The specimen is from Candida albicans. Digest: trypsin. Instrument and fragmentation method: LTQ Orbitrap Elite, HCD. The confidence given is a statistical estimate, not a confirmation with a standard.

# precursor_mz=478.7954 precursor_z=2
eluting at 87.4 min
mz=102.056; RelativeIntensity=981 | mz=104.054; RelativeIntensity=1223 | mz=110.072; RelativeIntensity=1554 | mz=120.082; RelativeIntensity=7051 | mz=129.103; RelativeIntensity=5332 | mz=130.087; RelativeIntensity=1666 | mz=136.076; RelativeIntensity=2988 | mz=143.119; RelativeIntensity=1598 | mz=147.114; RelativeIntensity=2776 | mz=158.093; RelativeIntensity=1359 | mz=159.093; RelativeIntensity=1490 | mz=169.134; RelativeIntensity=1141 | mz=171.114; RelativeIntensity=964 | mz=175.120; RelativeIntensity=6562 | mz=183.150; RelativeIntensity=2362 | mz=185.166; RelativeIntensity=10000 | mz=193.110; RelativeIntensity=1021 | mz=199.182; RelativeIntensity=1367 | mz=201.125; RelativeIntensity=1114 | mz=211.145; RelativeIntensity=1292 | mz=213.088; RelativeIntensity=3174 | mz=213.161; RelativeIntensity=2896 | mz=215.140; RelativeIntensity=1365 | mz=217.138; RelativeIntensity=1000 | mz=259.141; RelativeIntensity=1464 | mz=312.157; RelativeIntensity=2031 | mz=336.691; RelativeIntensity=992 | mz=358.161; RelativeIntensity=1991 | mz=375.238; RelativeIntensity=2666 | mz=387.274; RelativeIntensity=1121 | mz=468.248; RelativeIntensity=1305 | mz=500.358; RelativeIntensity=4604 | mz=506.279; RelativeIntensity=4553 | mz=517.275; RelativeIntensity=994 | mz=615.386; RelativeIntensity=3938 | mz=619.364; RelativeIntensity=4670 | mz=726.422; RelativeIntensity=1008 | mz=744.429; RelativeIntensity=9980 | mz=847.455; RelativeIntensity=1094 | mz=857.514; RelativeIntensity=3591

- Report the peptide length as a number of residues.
  The peptide has 8 residues.

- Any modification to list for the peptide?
  No reportable modification.

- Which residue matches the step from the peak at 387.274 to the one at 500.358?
  The match is leucine or isoleucine (L/I): gap 113.084, residue mass 113.084.

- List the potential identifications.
  VLEDLLVR (99%)

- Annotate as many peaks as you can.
  y1 +R 175.120
y3 +LV 387.274
y4 +L 500.358
y5 +D 615.386
y6 +E 744.429
y7 +L 857.514
b2 +VL 213.161
y1-NH3 158.093
y6-H2O 726.422
a2 185.166
LED internal 358.161
imm. E 102.056

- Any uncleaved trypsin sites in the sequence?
  None were missed.

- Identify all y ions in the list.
  y1, y3, y4, y5, y6 and y7.

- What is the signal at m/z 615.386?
  The annotation at m/z 615.386 is y5, which stands for the last 5 residues (DLLVR), charge 1+.

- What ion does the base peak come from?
  m/z 185.166 represents a2, namely the first 2 residues (VL), charge 1+, minus CO.